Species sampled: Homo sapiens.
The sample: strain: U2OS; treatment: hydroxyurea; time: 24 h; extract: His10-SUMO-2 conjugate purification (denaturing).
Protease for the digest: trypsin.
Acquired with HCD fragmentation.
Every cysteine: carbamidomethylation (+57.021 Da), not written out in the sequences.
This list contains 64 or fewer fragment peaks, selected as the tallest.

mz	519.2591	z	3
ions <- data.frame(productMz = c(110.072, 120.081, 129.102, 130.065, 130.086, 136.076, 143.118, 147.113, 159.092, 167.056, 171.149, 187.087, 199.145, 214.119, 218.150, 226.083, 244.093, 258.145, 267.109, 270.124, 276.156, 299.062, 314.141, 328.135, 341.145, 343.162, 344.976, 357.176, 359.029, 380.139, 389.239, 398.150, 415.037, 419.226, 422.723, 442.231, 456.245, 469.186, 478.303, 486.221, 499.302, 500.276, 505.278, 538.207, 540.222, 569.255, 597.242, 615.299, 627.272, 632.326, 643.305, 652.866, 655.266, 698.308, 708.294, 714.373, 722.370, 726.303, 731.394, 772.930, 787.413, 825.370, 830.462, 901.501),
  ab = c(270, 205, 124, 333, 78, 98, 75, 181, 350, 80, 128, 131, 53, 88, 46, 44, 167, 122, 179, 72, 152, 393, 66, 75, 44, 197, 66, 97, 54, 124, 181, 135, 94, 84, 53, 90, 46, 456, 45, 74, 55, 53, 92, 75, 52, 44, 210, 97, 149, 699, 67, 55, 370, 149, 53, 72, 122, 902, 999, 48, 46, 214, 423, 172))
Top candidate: HEMAWAVVNEIEK
ID confidence: high, 99%
Monoisotopic mass: 1554.7501 Da; Bond coverage: 10 of 12; From protein: Structural maintenance of chromosomes protein 6 (SMC6, Q96SB8); Neutral mass: 1554.755 Da; Order not shown by the fragments: H1-E2, N9-E10
Explained peaks: 110.072 imm H; 129.102 y1-H2O; 130.086 y1-NH3; 147.113 y1; 159.092 imm W; 171.149 VV-CO internal; 199.145 VV internal; 214.119 VN internal; 226.083 NE-H2O internal; 244.093 NE internal; 258.145 y2-H2O; 267.109 b2; 276.156 y2; 328.135 b5^2; 343.162 VNE internal; 357.176 NEI internal; 380.139 b3-H2O; 389.239 y3; 398.150 b3; 442.231 VVNE internal; 456.245 VNEI internal; 469.186 b4; 486.221 NEIE internal; 500.276 y4-H2O; 615.299 y5-NH3; 627.272 a5; 632.326 y5; 655.266 b5; 698.308 a6; 708.294 b6-H2O; 714.373 y6-NH3; 726.303 b6; 731.394 y6; 825.370 b7; 830.462 y7; 901.501 y8